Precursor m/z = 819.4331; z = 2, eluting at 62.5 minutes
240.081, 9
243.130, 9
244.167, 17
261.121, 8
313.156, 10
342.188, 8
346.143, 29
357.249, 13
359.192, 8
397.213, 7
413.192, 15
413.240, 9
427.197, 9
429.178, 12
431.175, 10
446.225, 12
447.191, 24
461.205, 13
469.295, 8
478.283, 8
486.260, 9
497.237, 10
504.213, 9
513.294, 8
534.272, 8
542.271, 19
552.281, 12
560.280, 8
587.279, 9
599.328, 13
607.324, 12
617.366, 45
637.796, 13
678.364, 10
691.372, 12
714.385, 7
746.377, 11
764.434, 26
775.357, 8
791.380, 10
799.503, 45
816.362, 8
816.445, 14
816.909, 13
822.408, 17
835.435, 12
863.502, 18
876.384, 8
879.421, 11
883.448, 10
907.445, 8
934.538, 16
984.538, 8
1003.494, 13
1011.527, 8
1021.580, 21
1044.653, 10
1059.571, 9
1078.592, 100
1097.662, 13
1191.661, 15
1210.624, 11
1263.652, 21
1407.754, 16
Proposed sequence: MVDTLGSAVFPYLPK
Estimated probability: 99%
Modified residues: none | Calculated mass: 1636.8535 Da | Matched intensity: 40% | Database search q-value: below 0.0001 | Precursor neutral mass: 1636.852 Da | Order not fixed by the main ion series: M1-V2, P11-Y12, P14-K15
What each peak is: 244.167 (y2), 346.143 (b3), 357.249 (y3), 359.192 (internal TLGS), 429.178 (b4-18), 447.191 (b4), 560.280 (b5), 617.366 (y5), 764.434 (y6), 863.502 (y7), 934.538 (y8), 1003.494 (b10-18), 1021.580 (y9), 1078.592 (y10), 1407.754 (y13)

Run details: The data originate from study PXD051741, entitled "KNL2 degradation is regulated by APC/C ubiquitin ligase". Taxonomy: Arabidopsis thaliana. Sample details: extract: IgG bead affinity purification, in-gel tryptic digest. Proteins were cut into peptides with trypsin. The instrument used was maXis.